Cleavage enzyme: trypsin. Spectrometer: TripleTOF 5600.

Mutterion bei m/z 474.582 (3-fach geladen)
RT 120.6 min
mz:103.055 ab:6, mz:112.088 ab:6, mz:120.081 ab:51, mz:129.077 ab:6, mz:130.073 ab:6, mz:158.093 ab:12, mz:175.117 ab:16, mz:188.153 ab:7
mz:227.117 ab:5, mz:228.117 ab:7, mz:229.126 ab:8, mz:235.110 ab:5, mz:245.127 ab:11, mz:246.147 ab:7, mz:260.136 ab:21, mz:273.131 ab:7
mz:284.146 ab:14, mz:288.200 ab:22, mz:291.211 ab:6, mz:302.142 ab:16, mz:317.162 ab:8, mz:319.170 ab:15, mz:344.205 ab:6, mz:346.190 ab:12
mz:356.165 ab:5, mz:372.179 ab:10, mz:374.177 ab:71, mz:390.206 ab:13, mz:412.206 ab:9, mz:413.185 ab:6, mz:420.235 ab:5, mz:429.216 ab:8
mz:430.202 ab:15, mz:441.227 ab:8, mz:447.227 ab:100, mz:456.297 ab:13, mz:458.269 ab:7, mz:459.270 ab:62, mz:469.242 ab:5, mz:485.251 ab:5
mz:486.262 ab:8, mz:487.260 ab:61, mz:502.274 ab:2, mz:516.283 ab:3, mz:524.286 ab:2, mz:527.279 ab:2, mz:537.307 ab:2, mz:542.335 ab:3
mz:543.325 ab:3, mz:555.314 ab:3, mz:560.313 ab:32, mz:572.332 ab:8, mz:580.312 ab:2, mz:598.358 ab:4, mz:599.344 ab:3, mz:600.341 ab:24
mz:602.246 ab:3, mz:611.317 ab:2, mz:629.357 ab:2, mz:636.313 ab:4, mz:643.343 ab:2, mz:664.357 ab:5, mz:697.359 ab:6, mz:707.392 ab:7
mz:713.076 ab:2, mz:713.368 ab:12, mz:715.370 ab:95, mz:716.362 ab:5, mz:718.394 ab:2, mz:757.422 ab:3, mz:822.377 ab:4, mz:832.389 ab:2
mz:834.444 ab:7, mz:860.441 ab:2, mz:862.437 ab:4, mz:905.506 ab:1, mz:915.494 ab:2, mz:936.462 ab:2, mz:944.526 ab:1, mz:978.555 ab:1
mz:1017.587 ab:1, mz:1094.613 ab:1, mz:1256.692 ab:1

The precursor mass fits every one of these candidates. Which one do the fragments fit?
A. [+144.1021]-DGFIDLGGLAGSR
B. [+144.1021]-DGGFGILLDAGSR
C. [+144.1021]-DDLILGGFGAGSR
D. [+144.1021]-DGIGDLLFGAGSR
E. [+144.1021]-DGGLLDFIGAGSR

Final answer: E, [+144.1021]-DGGLLDFIGAGSR. Compare the matched b and y ions: 7 for A, 6 for B, 5 for C, 9 for D and 13 for E.

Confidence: 0.99
What each peak is:
mz,ion
175.117,y1
319.170,y3
390.206,y4
447.227,y5
560.313,y6
707.392,y7
260.136,b1
317.162,b2
374.177,b3
487.260,b4
600.341,b5
715.370,b6
862.437,b7
158.093,y1-NH3
245.127,y2-NH3
302.142,y3-NH3
429.216,y5-H2O
430.202,y5-NH3
516.283,y10-NH3++
356.165,b3-H2O
469.242,b4-H2O
697.359,b6-H2O
834.444,a7
112.088,imm. R-NH3
120.081,imm. F